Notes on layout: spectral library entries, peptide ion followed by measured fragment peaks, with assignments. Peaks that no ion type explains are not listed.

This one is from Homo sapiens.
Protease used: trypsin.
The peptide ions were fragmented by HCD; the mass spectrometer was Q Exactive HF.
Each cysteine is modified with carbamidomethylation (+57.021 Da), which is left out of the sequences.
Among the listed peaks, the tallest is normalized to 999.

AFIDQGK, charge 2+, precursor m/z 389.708
101.071 210 immonium Q
120.081 999 immonium F
129.102 564 y1-H2O
130.086 150 y1-NH3
147.113 432 y1
191.118 660 a2
204.134 136 y2
332.194 164 b3
447.219 293 b4
560.304 466 y5
Est. probability: 0.99

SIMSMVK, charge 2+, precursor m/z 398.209
104.053 97 immonium M
129.102 88 y1-H2O
130.087 54 y1-NH3
147.113 119 y1
173.129 999 a2
201.123 125 b2
219.080 73 int. MS
246.181 117 y2
332.109 119 int. MSM-H2O
350.120 122 int. MSM
377.221 43 y3
449.190 31 int. MSMV
464.254 98 y4
577.284 26 y5-H2O
595.294 343 y5
Est. probability: 0.99

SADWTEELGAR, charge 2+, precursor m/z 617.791
102.055 221 immonium E
131.082 651 a2
159.077 557 b2
159.092 849 immonium W
175.119 475 y1
274.105 317 b3
545.306 258 y5
674.353 372 y6
775.393 999 y7
961.480 325 y8
1076.502 392 y9
Est. probability: 0.99